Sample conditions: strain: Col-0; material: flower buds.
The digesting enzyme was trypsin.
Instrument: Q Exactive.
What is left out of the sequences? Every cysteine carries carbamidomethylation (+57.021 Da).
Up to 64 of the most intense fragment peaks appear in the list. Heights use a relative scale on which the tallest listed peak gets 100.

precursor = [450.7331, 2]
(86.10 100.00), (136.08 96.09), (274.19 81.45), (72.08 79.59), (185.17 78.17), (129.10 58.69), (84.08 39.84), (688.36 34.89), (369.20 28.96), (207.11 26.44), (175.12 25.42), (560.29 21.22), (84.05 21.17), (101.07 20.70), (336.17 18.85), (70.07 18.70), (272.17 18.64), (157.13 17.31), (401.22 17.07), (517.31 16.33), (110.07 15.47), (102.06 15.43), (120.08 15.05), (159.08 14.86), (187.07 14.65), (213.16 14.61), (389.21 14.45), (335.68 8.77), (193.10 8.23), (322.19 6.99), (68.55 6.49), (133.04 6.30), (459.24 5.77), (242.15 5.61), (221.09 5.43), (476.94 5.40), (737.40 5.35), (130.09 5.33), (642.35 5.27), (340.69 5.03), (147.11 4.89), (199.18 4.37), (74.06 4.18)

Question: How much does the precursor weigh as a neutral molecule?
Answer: 899.452 Da, calculated as (m/z − 1.00728) × 2.

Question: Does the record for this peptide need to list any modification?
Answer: The answer is no.

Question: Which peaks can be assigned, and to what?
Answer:
175.12  y(1) +R
274.19  y(2) +V
389.21  y(3) +D
517.31  y(4) +K
340.69  y(5)^2 +Y
737.40  y(6) +G
369.20  y(6)^2
221.09  b(2) +YG
193.10  a(2)
72.08  imm V
84.08  imm K-NH3
136.08  imm Y

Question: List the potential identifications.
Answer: YGYKDVR (99%)

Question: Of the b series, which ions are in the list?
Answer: b2.

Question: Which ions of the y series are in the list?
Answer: y1, y2, y3, y4, y5 and y6.

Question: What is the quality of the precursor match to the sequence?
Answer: Computed m/z 450.7323, giving +1.7 ppm error.